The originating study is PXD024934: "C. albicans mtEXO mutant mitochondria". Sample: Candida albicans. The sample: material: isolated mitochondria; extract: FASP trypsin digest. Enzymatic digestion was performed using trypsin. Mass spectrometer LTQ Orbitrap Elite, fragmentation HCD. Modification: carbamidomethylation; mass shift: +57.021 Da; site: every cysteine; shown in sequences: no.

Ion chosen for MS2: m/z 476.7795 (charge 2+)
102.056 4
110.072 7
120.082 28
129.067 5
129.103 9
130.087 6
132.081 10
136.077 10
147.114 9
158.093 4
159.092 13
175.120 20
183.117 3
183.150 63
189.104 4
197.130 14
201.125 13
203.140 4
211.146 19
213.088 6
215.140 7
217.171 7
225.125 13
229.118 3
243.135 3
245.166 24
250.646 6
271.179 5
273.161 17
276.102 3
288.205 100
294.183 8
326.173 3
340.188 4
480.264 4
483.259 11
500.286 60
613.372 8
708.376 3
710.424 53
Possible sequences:
1. [+42.0106]-SLPIPDLR: confident
PTMs: acetylation on the N-terminus; Formula: C43H73N11O13; Theoretical neutral mass: 951.5389 Da; Precursor mass error: +5.8 ppm; Share of listed intensity explained: 68%; Backbone bonds with an ion: 5 of 7; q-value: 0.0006; Order not shown by the fragments: S1-L2, P5-D6
Annotation:
mz,ion
175.120,y1 +R
288.205,y2 +L
500.286,y4 +PD
250.646,y4^2+
613.372,y5 +I
710.424,y6 +P
243.135,b2 +[+42.0106]-SL
340.188,b3 +P
158.093,y1-17
271.179,y2-17
483.259,y4-17
225.125,b2-18
102.056,a1
215.140,a2
183.150,internal-LP-28
201.125,internal-DL-28
211.146,internal-LP
213.088,internal-PD
229.118,internal-DL
326.173,internal-IPD